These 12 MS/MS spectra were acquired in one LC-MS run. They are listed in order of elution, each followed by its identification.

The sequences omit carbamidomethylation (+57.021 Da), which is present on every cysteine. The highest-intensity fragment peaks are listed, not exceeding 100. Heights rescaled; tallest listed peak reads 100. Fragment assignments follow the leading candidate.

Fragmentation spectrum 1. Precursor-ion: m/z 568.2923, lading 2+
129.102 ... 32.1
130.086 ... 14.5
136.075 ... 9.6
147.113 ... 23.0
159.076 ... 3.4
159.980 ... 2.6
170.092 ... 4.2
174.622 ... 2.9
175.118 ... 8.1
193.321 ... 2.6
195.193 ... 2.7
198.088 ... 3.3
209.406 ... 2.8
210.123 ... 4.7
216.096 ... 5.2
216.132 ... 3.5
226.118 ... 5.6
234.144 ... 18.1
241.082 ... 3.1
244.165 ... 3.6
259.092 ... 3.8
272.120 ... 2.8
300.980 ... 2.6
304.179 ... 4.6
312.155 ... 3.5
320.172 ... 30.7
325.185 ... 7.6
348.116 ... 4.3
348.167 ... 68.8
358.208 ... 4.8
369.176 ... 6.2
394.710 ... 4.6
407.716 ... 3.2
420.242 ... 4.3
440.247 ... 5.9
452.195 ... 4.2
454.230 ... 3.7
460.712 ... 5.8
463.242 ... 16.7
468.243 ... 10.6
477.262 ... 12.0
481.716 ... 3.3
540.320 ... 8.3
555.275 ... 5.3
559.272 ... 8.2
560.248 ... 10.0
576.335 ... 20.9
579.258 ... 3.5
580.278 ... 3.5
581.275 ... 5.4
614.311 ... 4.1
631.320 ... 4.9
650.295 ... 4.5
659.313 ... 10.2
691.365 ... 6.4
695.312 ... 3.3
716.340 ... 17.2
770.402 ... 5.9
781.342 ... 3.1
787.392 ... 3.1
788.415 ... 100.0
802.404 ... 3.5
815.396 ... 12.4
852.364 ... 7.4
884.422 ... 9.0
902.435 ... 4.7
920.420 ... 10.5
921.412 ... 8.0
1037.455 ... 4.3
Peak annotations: 147.113 is y1; 234.144 is y2; 420.242 is y4; 477.262 is y5; 576.335 is y6; 691.365 is y7; 788.415 is y8; 394.710 is y8^2+; 463.242 is y9^2+; 348.167 is b3; 560.248 is b5; 659.313 is b6; 716.340 is b7; 815.396 is b8; 902.435 is b9; 129.102 is y1-H2O; 130.086 is y1-NH3; 216.132 is y2-H2O; 770.402 is y8-H2O; 454.230 is y9-H2O^2+; 884.422 is b9-H2O; 320.172 is a3; 631.320 is a6; 312.155 is internal-PDV; 369.176 is internal-PDVG; 468.243 is internal-PDVGV; 555.275 is internal-PDVGVS
Proposed sequence: [Gln->pyro-Glu]-QVHPDVGVSSK
Match probability: 0.99

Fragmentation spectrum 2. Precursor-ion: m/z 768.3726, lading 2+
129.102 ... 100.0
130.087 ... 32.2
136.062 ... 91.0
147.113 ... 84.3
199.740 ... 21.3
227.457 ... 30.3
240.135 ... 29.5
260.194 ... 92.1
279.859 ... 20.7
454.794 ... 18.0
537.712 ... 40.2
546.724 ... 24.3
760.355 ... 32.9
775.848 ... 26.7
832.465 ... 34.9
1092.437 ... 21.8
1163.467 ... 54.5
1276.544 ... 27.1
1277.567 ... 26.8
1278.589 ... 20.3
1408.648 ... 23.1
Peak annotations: 147.113 is y1; 260.194 is y2; 832.465 is y8; 1278.589 is y12; 1092.437 is b10; 546.724 is b10^2+; 1163.467 is b11; 1276.544 is b12; 129.102 is y1-H2O; 130.087 is y1-NH3; 240.135 is b2-H2O; 537.712 is b10-H2O^2+
Proposed sequence: KECNGDASETAILK
Match probability: 0.90

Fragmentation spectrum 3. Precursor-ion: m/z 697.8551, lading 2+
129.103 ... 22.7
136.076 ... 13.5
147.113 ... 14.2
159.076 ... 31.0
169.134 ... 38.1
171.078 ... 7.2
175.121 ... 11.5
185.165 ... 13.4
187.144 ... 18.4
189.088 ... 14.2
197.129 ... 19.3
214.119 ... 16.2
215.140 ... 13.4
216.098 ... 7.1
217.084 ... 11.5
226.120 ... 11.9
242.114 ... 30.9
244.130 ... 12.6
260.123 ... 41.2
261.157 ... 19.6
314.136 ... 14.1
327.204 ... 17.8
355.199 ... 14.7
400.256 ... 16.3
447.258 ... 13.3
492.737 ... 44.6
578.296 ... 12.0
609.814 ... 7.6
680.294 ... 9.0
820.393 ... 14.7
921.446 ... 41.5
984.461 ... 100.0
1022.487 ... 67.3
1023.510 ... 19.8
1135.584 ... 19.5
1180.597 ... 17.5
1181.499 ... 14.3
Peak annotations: 147.113 is y1; 261.157 is y2; 447.258 is y4; 578.296 is y5; 820.393 is y7; 921.446 is y8; 1022.487 is y9; 1135.584 is y10; 159.076 is b2; 260.123 is b3; 129.103 is y1-H2O; 244.130 is y2-NH3; 609.814 is y11-H2O^2+; 242.114 is b3-H2O; 355.199 is b4-H2O; 187.144 is internal-TL-CO; 197.129 is internal-TL-H2O; 214.119 is internal-VN; 215.140 is internal-TL; 216.098 is internal-TN
Proposed sequence: TGTLTTNQMSVNK
Match probability: 0.99

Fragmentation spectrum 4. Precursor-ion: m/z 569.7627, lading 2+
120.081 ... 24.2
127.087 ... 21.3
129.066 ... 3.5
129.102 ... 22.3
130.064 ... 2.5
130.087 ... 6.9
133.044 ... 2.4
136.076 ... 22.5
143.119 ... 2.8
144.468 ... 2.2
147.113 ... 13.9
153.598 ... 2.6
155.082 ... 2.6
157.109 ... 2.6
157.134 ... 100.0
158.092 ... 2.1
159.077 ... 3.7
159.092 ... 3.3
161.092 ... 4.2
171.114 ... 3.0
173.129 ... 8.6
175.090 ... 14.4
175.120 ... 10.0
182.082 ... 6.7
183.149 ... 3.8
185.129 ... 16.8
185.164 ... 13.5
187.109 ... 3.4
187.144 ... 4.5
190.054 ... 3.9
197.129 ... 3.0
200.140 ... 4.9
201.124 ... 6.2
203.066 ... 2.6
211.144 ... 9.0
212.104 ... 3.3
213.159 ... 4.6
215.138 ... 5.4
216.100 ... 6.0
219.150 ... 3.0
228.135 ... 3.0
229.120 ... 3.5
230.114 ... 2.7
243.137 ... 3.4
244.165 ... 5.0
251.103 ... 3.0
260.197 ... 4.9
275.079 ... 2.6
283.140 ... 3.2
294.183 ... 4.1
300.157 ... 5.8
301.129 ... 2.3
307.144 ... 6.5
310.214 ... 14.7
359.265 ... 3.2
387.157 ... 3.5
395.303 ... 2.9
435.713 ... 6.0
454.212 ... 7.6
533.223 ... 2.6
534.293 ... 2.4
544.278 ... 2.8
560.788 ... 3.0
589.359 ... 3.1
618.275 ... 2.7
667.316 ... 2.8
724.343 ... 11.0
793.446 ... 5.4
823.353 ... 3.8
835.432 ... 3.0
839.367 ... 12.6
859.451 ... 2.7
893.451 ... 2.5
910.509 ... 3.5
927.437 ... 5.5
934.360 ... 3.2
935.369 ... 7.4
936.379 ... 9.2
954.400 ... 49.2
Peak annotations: 147.113 is y1; 294.183 is y2; 454.212 is y3; 667.316 is y5; 724.343 is y6; 839.367 is y7; 954.400 is y8; 185.129 is b2; 300.157 is b3; 129.102 is y1-H2O; 130.087 is y1-NH3; 936.379 is y8-H2O; 157.134 is a2; 201.124 is internal-ID-CO; 229.120 is internal-ID; 275.079 is internal-NC; 120.081 is F immonium; 133.044 is C(cam) immonium
Proposed sequence: AIDDGVNCFK
Match probability: 0.99

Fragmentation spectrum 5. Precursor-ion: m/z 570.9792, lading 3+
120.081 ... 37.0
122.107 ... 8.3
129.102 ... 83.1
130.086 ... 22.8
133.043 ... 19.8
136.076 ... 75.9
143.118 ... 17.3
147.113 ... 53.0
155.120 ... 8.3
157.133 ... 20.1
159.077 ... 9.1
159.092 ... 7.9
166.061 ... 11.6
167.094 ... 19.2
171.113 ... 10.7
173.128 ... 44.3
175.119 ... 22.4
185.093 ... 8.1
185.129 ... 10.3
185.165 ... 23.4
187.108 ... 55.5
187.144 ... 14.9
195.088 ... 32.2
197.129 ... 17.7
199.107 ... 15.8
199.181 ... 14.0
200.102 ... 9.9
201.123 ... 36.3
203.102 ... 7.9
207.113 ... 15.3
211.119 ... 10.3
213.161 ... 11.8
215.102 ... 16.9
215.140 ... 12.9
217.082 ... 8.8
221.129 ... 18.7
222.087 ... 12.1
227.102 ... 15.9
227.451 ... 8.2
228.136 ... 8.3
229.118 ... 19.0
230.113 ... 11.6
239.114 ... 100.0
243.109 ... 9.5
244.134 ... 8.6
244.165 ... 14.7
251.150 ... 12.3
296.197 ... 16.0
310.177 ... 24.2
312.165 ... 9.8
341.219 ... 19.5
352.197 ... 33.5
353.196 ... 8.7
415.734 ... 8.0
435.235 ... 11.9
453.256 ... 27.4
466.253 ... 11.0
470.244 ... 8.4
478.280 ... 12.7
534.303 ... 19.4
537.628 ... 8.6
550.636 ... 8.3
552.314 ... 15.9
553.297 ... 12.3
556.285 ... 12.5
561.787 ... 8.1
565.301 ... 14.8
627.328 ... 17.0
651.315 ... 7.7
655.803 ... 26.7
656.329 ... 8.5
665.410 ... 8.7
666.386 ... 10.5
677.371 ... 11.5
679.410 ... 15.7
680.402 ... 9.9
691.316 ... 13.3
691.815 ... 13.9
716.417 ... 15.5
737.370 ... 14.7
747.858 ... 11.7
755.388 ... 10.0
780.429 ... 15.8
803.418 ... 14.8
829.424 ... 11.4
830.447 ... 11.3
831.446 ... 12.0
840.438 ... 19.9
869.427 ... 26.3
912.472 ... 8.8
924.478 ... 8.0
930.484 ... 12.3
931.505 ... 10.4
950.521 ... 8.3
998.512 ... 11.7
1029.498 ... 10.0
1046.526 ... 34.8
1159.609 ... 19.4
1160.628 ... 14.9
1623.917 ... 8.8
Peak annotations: 147.113 is y1; 310.177 is y2; 716.417 is y6; 830.447 is y7; 415.734 is y7^2+; 931.505 is y8; 466.253 is y8^2+; 1046.526 is y9; 1159.609 is y10; 239.114 is b2; 352.197 is b3; 552.314 is b5; 665.410 is b6; 780.429 is b7; 129.102 is y1-H2O; 130.086 is y1-NH3; 1029.498 is y9-NH3; 435.235 is b4-H2O; 534.303 is b5-H2O; 211.119 is a2; 565.301 is precursor-NH3^3+; 136.076 is Y immonium; 831.446 is y7 isotope
Proposed sequence: THLTVIDTNGHVLYK
Match probability: 0.99

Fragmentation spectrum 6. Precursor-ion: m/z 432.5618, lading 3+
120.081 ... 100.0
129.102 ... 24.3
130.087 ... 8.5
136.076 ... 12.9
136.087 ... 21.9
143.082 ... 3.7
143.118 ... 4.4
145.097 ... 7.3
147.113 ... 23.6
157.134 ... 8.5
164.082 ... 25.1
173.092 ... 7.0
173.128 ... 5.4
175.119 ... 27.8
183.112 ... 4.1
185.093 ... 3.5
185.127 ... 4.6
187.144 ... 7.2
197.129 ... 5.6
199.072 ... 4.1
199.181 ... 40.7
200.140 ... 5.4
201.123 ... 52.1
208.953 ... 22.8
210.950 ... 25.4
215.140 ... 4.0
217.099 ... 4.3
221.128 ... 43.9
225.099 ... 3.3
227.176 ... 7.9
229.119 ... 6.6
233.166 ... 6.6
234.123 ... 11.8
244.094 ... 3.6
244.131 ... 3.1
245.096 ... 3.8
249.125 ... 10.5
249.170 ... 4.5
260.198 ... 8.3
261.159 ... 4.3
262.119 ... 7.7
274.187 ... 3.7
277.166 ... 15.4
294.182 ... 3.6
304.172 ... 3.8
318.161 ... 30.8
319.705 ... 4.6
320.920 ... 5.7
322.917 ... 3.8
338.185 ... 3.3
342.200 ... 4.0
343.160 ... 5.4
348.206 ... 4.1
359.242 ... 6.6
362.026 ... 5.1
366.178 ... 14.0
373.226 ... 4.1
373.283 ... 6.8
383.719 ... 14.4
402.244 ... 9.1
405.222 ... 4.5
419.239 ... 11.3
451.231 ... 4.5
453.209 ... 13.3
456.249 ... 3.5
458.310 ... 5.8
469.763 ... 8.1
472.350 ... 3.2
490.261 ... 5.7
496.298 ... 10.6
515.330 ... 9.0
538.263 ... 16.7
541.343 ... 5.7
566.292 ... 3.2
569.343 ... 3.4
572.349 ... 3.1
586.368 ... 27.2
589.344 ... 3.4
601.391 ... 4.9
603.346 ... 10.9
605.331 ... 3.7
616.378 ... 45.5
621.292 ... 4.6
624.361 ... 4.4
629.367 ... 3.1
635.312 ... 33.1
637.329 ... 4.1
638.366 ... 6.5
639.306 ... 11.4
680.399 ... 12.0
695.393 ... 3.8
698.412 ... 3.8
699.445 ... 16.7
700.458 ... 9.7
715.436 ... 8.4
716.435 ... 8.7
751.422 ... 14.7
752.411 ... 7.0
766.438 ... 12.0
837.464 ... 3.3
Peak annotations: 175.119 is y1; 359.242 is y3; 496.298 is y4; 624.361 is y5; 695.393 is y6; 348.206 is y6^2+; 766.438 is y7; 383.719 is y7^2+; 837.464 is y8; 419.239 is y8^2+; 469.763 is y9^2+; 304.172 is y5-NH3^2+
Proposed sequence: EDITAAAQHALR
Match probability: 0.90

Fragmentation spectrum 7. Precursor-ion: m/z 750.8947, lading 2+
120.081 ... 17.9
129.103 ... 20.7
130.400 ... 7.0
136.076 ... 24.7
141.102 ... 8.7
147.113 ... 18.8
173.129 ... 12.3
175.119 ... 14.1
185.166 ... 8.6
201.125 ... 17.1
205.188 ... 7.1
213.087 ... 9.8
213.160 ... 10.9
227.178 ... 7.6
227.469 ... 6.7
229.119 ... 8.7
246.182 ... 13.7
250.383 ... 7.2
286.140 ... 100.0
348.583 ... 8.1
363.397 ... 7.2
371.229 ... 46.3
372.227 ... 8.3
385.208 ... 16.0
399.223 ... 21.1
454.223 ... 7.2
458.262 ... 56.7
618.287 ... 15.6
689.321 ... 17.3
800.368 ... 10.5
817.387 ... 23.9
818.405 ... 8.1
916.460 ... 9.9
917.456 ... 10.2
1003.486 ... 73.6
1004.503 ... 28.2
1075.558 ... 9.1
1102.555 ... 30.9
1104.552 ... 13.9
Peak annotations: 147.113 is y1; 246.182 is y2; 458.262 is y4; 618.287 is y5; 689.321 is y6; 817.387 is y7; 916.460 is y8; 1003.486 is y9; 1102.555 is y10; 286.140 is b3; 399.223 is b4; 129.103 is y1-H2O; 800.368 is y7-NH3; 371.229 is a4; 185.166 is internal-IV-CO; 201.125 is internal-DI-CO; 213.087 is internal-PD; 213.160 is internal-IV; 229.119 is internal-DI; 385.208 is internal-GDIV; 917.456 is y8 isotope
Proposed sequence: LGDIVSVQACPDVK
Match probability: 0.99

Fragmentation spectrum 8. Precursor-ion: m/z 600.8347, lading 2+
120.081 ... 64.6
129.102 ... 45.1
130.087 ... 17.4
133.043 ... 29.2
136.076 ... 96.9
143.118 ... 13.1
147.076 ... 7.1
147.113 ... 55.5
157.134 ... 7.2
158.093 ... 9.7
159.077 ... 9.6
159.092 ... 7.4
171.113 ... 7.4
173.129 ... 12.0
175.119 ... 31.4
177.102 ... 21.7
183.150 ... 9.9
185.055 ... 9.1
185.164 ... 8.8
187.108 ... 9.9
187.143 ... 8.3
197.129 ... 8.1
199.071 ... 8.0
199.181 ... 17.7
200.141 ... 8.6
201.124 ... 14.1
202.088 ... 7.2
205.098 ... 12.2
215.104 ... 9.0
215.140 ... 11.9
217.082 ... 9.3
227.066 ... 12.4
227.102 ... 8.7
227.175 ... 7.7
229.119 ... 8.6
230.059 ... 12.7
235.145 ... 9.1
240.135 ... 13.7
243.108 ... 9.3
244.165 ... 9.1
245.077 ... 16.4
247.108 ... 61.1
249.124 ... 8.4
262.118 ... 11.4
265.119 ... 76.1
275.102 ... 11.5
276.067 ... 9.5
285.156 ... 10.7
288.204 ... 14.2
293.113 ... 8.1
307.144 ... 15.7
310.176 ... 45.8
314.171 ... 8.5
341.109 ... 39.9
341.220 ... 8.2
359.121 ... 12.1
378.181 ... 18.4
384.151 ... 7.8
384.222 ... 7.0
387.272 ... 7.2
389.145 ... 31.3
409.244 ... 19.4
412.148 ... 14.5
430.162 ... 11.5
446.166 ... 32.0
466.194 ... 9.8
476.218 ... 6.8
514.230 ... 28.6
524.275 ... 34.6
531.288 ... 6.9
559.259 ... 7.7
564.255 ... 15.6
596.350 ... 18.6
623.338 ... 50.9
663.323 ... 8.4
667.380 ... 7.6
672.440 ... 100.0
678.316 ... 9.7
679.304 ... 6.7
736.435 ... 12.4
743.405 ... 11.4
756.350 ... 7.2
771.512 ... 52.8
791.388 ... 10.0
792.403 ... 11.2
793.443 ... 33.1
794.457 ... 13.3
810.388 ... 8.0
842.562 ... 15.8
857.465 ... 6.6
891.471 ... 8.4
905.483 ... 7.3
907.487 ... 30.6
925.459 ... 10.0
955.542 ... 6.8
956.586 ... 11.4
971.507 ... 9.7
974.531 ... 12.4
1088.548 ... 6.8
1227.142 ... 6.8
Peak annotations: 175.119 is y1; 288.204 is y2; 387.272 is y3; 672.440 is y6; 771.512 is y7; 956.586 is y9; 245.077 is b2; 359.121 is b3; 430.162 is b4; 158.093 is y1-NH3; 227.066 is b2-H2O; 341.109 is b3-H2O; 412.148 is b4-H2O; 217.082 is a2; 285.156 is internal-NAV
Proposed sequence: EDNAVATIVIR
Match probability: 0.99

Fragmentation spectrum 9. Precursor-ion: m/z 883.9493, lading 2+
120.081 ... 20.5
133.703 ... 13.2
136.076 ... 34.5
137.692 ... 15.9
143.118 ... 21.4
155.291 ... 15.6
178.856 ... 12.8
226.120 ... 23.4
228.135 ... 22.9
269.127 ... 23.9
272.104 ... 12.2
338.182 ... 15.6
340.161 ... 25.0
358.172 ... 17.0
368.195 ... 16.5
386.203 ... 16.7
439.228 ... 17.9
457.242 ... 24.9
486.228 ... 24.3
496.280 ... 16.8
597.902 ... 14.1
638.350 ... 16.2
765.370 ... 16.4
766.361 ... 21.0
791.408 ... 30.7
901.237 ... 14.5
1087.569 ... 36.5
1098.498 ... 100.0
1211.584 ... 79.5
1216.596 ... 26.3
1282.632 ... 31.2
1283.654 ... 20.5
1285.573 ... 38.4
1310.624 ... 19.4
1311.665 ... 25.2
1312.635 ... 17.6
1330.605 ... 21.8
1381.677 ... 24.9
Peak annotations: 496.280 is y4; 638.350 is y6; 1098.498 is y10; 1211.584 is y11; 1310.624 is y12; 1381.677 is y13; 228.135 is b3; 386.203 is b5; 457.242 is b6; 368.195 is b5-H2O; 439.228 is b6-H2O; 136.076 is Y immonium
Proposed sequence: GAVSAAVISEEDAASYVK
Match probability: 0.90

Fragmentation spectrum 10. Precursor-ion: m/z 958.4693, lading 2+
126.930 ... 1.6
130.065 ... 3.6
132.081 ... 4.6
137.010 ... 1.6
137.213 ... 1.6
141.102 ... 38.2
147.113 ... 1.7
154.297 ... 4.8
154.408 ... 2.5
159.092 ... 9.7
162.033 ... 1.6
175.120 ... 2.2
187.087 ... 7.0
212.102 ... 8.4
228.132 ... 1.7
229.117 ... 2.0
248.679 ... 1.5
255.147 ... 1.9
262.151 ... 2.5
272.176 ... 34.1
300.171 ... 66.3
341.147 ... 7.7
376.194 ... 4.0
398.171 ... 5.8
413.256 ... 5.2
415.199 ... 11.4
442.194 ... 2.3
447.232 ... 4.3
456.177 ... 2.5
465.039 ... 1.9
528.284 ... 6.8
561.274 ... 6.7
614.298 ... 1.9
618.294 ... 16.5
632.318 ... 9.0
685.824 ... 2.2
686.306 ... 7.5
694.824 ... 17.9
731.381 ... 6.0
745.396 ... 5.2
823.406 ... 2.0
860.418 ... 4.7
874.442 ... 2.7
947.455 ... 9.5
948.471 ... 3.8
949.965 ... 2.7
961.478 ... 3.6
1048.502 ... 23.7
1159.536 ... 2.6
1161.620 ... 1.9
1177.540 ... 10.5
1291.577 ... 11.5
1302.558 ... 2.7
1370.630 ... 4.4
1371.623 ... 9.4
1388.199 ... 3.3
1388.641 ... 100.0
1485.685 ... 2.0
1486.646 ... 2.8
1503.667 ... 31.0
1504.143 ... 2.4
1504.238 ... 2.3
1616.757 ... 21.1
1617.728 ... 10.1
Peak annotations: 175.120 is y1; 262.151 is y2; 376.194 is y3; 447.232 is y4; 561.274 is y5; 632.318 is y6; 745.396 is y7; 874.442 is y8; 961.478 is y9; 1048.502 is y10; 1177.540 is y11; 1291.577 is y12; 1388.641 is y13; 694.824 is y13^2+; 1503.667 is y14; 1616.757 is y15; 300.171 is b2; 413.256 is b3; 528.284 is b4; 614.298 is y6-H2O; 1159.536 is y11-H2O; 1370.630 is y13-H2O; 1371.623 is y13-NH3; 685.824 is y13-H2O^2+; 686.306 is y13-NH3^2+; 1486.646 is y14-NH3; 272.176 is a2; 212.102 is internal-PN; 229.117 is internal-LD; 341.147 is internal-PNE; 415.199 is internal-WLD; 159.092 is W immonium
Proposed sequence: IWLDPNESSEIANANSR
Match probability: 0.99

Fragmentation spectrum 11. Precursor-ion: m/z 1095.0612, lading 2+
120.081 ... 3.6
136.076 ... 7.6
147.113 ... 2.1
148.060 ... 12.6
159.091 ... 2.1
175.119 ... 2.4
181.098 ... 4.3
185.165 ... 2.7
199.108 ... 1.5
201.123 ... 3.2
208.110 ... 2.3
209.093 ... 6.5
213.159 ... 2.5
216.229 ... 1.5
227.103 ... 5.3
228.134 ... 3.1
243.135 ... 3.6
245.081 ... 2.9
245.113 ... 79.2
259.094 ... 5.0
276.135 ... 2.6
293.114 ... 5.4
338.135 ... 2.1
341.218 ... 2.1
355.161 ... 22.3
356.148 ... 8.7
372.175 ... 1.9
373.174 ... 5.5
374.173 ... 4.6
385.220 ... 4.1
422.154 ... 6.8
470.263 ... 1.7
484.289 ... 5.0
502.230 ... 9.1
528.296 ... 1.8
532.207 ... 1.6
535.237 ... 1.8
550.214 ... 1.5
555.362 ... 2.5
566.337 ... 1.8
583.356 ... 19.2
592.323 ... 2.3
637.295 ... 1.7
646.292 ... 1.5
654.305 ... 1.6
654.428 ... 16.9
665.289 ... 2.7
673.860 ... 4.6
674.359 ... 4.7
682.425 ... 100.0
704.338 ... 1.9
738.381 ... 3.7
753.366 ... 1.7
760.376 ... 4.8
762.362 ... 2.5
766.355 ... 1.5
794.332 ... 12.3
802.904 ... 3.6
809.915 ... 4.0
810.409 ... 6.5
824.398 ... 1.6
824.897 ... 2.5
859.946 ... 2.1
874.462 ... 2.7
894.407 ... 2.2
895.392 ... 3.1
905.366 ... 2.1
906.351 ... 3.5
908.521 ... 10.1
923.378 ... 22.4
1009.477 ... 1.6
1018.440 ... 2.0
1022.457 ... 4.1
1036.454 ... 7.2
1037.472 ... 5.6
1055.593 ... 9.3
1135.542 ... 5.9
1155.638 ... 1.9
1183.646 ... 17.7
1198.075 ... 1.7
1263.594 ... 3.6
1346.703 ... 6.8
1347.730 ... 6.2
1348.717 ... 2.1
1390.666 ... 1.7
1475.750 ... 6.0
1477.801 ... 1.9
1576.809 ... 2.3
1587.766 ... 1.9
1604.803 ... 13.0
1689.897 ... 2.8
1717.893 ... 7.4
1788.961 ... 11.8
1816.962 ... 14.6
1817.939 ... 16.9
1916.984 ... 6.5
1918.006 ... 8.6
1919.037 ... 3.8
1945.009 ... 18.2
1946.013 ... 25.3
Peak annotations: 148.060 is y1; 245.113 is y2; 373.174 is y3; 385.220 is b3; 484.289 is b4; 583.356 is b5; 682.425 is b6; 908.521 is b8; 1055.593 is b9; 528.296 is b9^2+; 1183.646 is b10; 592.323 is b10^2+; 1346.703 is b11; 673.860 is b11^2+; 1475.750 is b12; 738.381 is b12^2+; 1604.803 is b13; 802.904 is b13^2+; 1717.893 is b14; 1816.962 is b15; 1945.009 is b16; 227.103 is y2-H2O; 355.161 is y3-H2O; 356.148 is y3-NH3; 1263.594 is y10-H2O; 566.337 is b5-NH3; 1587.766 is b13-NH3; 555.362 is a5; 654.428 is a6; 1576.809 is a13; 1788.961 is a15; 185.165 is internal-LV-CO; 213.159 is internal-LV; 228.134 is internal-VQ; 243.135 is internal-EL; 259.094 is internal-EE; 276.135 is internal-FQ; 293.114 is internal-YE; 341.218 is internal-LVQ; 372.175 is internal-EEL; 374.173 is internal-PEF; 422.154 is internal-YEE; 470.263 is internal-ELVQ; 502.230 is internal-PEFQ; 535.237 is internal-YEEL; 550.214 is internal-QYEE; 665.289 is internal-PEFQY; 794.332 is internal-PEFQYE; 120.081 is F immonium; 136.076 is Y immonium; 674.359 is b11^2+ isotope; 1946.013 is b16 isotope
Proposed sequence: RVEVVVPEFQYEELVQPE
Match probability: 0.99

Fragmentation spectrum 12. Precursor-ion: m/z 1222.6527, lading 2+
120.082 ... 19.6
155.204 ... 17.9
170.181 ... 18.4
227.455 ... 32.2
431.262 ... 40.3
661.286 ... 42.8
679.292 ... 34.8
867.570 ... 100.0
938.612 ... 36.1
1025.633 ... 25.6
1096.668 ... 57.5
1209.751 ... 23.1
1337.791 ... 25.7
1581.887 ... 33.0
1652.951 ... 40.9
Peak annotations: 431.262 is y4; 867.570 is y8; 938.612 is y9; 1025.633 is y10; 1096.668 is y11; 1209.751 is y12; 1337.791 is y13; 1581.887 is y15; 120.082 is F immonium
Proposed sequence: AEFDSLISDEQLASAPILILGNK
Match probability: 0.90

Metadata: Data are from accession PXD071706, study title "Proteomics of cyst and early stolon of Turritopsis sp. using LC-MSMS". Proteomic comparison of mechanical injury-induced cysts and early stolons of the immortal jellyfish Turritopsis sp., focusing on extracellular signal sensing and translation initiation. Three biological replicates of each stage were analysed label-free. Sample details: organism: Turritopsis sp; material: cyst; treatment: mechanical injury. The peptides result from digestion with trypsin. Which instrument and fragmentation? LTQ Orbitrap and HCD.